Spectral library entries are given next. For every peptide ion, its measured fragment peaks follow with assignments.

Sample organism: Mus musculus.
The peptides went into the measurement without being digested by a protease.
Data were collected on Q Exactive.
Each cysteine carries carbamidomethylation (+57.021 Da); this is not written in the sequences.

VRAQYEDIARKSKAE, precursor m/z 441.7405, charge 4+
[101.070 5.4][immonium Q]  [102.055 16.1][immonium E]  [110.072 23.8]  [115.087 3.8]  [120.081 16.7][b2-17(2+)]  [129.102 100.0]  [130.050 5.7][y1-18]  [136.076 53.3][immonium Y]
[143.118 5.4]  [147.113 4.6]  [148.060 6.4][y1]  [157.134 4.5]  [159.077 3.6]  [171.113 4.3]  [173.129 4.6]  [175.119 4.4]
[179.048 4.5]  [200.139 2.9][internal KA]  [201.087 3.1][y2-18]  [201.123 9.6]  [214.143 2.9]  [219.098 3.9][y2]  [223.170 4.8]  [226.154 5.6]
[239.150 8.1][b2-17]  [240.134 4.2]  [244.165 4.7]  [256.176 4.9][b2]  [259.165 4.8]  [327.214 5.1][b3]  [344.241 6.6]  [397.206 4.2]
[400.242 3.3]  [423.796 4.7]  [426.760 3.4]  [427.277 3.0][a4]  [431.260 3.2]  [433.226 2.9]  [455.272 30.2][b4]  [474.246 3.6]
[482.273 6.7]  [573.317 17.4]  [590.346 14.0]  [601.307 6.6][b5-17]  [618.337 11.6][b5]  [641.391 2.9]  [789.454 12.0][y7]  [870.516 6.1]
[882.999 5.5]  [902.542 17.5][y8]  [928.521 5.2]  [981.555 7.8]  [999.556 6.3][y9-18]  [1017.571 52.2][y9]  [1128.600 29.4][y10-18]  [1146.612 26.3][y10]
[1309.671 12.2][y11]  [1312.737 3.4]  [1321.701 29.7]  [1548.709 8.8]  [1586.879 8.1]  [1647.825 10.2]  [1661.823 23.2]  [1664.856 7.9]
Conf.: very strong, 99%

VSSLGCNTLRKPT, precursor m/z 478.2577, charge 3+
[102.055 11.9][y1-18]  [110.072 25.6]  [120.081 19.3]  [129.066 5.9]  [129.102 85.4]  [130.050 8.3]  [133.043 5.2][immonium C(cam)]  [136.076 16.1]
[141.102 9.5]  [143.118 6.9][internal LG-28]  [147.076 6.9]  [155.118 6.8]  [157.097 7.5]  [159.113 30.0][a2]  [169.097 11.8][b2-18]  [171.113 5.0][internal LG]
[173.128 30.2][internal SL-28]  [175.119 5.9]  [185.092 6.1]  [187.108 24.3][b2]  [201.123 21.6][internal SL]  [215.139 5.1][internal TL]  [217.118 35.4][y2]  [218.060 4.7][internal GC]
[226.155 6.1][internal KP]  [229.166 5.8]  [240.134 15.9]  [256.129 8.8][b3-18]  [270.144 5.5]  [297.156 4.7]  [311.145 4.7]  [501.315 9.2][y4]
[614.402 8.1][y5]  [614.827 5.7][y11-18(2+)]  [615.322 6.4][y11-17(2+)]  [706.325 5.0]  [715.447 10.1][y6]  [724.332 6.2]  [773.406 5.4]  [829.490 12.0][y7]
[830.427 16.4]  [927.488 7.0]  [971.511 5.5][y8-18]  [984.532 9.2]  [989.517 28.9][y8]  [1030.543 12.5]  [1037.543 5.2]  [1046.539 100.0][y9]
[1117.577 10.9]  [1127.598 9.5]  [1136.611 18.0]  [1145.609 6.0]  [1159.615 31.5][y10]  [1185.663 9.8]  [1205.693 6.9]  [1214.630 9.6]
[1246.658 60.2][y11]  [1249.695 23.8]  [1297.667 9.5]  [1315.674 11.7][y12-18]  [1333.687 64.2][y12]  [1336.727 73.4]  [1414.780 8.2]  [1433.770 17.9]
Conf.: very strong, 99%